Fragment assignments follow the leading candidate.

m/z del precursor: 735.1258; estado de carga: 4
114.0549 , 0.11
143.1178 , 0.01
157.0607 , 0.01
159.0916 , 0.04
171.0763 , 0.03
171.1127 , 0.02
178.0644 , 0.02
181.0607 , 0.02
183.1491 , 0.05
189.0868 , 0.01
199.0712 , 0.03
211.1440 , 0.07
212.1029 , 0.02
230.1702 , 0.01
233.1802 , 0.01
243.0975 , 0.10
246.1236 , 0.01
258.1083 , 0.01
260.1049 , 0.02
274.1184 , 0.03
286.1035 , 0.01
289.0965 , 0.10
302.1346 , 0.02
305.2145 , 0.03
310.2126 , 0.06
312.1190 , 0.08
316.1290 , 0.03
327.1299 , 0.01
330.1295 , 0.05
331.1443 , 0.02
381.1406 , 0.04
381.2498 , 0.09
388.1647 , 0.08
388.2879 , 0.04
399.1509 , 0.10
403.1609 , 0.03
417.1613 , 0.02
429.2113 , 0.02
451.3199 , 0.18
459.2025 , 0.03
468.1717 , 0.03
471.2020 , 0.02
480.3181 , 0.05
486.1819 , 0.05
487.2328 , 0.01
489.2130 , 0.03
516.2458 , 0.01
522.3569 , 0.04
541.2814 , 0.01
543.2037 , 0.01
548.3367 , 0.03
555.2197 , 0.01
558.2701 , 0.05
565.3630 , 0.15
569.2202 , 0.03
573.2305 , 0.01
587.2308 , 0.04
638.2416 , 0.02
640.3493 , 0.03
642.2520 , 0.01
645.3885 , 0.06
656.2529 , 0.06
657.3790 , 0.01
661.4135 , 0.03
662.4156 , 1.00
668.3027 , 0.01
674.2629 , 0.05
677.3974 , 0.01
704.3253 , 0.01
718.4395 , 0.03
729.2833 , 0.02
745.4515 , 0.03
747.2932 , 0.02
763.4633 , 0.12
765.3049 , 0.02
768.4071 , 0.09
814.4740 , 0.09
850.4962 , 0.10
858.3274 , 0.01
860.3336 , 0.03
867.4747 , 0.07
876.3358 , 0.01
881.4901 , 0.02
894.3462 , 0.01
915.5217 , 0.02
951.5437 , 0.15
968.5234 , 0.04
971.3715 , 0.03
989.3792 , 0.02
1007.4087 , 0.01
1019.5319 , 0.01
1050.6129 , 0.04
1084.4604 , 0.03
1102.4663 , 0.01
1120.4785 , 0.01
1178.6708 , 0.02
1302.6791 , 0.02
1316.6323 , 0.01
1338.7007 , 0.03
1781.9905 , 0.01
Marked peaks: y1 = 451.3199; y2 = 565.3630; y3 = 662.4156; y4 = 763.4633; y5 = 850.4962; y6 = 951.5437; y7 = 1050.6129; y8 = 1178.6708; y9 = 1338.7007; b1 = 114.0549; b2 = 243.0975; b3 = 330.1295; b4 = 417.1613; b10 = 1120.4785; y2-17 = 548.3367; y3-17 = 645.3885; y4-18 = 745.4515; b3-18 = 312.1190; b4-18 = 399.1509; b5-18 = 486.1819; b6-18 = 587.2308; b7-18 = 674.2629; b9-18 = 989.3792; b10-18 = 1102.4663; a3 = 302.1346; internal-VA-28 = 143.1178; internal-ST-18 = 171.0763; internal-VA = 171.1127; internal-LP-28 = 183.1491; internal-ST = 189.0868; internal-LP = 211.1440; internal-PN = 212.1029; internal-SW-28 = 246.1236; internal-VC(cam) = 260.1049; internal-SW = 274.1184; internal-C(cam)Q = 289.0965; internal-PLV = 310.2126; internal-WE = 316.1290; internal-AVC(cam) = 331.1443; internal-PLVA = 381.2498; internal-VC(cam)Q = 388.1647; internal-SWE = 403.1609; internal-WEL = 429.2113; internal-AVC(cam)Q = 459.2025; internal-PLVAV = 480.3181; internal-VC(cam)QV = 487.2328; internal-C(cam)QVT = 489.2130; internal-SWEL = 516.2458; internal-PLVAVC(cam) = 640.3493; immonium W = 159.0916; tag ion = 305.2145
Likeliest peptide: (ac)-AESSSTSWELPLVAVC(cam)QVTSTPNK(tmtpro) [99%]
Formula: C121[13C]7H206N30[15N]2O44S | Mass error: -0.7 ppm | Intensity explained: 75% | Backbone bonds with an ion: 14 of 23 | From protein: Deaminated glutathione amidase (Nit1, Q7TQ94) | Residues: 38-61 | Residues whose order the peaks leave open: S5-L10, P11-V15

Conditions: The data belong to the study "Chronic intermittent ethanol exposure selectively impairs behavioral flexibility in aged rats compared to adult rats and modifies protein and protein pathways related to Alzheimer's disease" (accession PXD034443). The biological material was derived from Rattus norvegicus. Experimental condition: material: hippocampus; time: aged (70 weeks old at start); tmt mix: ethanol gavage and water gavage rats; fraction: 3. The peptides come from proteins digested with trypsin. Instrument used: Q Exactive HF.